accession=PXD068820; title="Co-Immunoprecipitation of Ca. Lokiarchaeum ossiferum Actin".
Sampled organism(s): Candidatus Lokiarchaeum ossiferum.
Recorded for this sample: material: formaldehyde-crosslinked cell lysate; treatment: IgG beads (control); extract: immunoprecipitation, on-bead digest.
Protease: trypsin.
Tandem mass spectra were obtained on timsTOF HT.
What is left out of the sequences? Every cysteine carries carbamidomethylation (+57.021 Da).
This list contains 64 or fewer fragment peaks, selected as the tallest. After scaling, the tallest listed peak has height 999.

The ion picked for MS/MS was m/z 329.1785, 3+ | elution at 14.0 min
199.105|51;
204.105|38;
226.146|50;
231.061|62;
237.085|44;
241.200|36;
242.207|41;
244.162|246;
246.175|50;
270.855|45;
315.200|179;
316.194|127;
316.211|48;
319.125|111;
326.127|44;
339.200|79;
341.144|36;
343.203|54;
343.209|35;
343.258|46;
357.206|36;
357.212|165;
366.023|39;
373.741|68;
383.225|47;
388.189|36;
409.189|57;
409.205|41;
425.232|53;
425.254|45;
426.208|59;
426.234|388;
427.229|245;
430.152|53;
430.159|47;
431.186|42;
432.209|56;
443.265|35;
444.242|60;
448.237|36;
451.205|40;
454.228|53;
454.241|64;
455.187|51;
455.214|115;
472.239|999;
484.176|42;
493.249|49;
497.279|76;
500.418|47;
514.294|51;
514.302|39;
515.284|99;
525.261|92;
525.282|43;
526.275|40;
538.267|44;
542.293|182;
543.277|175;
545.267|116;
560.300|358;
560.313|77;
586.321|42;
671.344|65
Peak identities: 244.162 = y2 +PK, 315.200 = y3 +A, 443.265 = y4 +Q, 514.302 = y5 +A, 357.212 = b3 +KLN(deam), 472.239 = b4 +D, 543.277 = b5 +A, 671.344 = b6 +Q, 426.234 = y4-NH3, 497.279 = y5-NH3, 339.200 = b3-H2O, 454.228 = b4-H2O, 455.214 = b4-NH3, 525.261 = b5-H2O, 444.242 = a4, 515.284 = a5, 231.061 = int. N(deam)D, 430.159 = int. N(deam)DAQ
Top candidate: KLN(deam)DAQAPK
Certainty: moderate